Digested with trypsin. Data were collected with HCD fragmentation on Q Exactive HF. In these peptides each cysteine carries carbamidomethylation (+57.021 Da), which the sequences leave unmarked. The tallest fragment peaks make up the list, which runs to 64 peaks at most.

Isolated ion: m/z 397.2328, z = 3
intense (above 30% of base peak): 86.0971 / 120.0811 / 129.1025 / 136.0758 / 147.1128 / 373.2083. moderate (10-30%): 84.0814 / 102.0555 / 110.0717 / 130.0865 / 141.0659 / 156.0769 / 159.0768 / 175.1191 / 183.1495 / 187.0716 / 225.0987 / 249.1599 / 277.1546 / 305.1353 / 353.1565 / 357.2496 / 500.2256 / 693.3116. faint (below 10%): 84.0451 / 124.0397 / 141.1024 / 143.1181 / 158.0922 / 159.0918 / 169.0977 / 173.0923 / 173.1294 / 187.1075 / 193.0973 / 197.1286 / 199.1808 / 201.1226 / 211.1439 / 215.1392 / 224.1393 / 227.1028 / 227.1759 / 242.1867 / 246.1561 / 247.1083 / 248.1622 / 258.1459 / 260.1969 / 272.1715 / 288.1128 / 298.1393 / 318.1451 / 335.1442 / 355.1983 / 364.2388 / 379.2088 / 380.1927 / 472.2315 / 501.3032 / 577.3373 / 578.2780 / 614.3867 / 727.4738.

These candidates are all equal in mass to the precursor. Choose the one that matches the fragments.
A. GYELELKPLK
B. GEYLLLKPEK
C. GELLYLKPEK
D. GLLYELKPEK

Candidate B: GEYLLLKPEK.

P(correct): 99%
Peak assignments: {"immonium E-H2O": 84.05, "immonium K-NH3": 84.08, "immonium L/I": 86.10, "immonium E": 102.06, "y1-H2O+": 129.10, "y1-NH3+": 130.09, "immonium Y": 136.08, "y1+": 147.11, "a2+": 159.08, "b2+": 187.07, "y3++": 187.11, "y2-H2O+": 258.15, "y3-H2O+": 355.20, "y6++": 364.24, "y3+": 373.21, "y4+": 501.30, "y5+": 614.39, "y6+": 727.47}
Probable co-eluting peptide: HSQFIGYPIK, charge 3, m/z 397.22; its peaks: b2+ 225.10, y2+ 260.20, b3+ 353.16, y3+ 357.25, b4+ 500.23, y5+ 577.34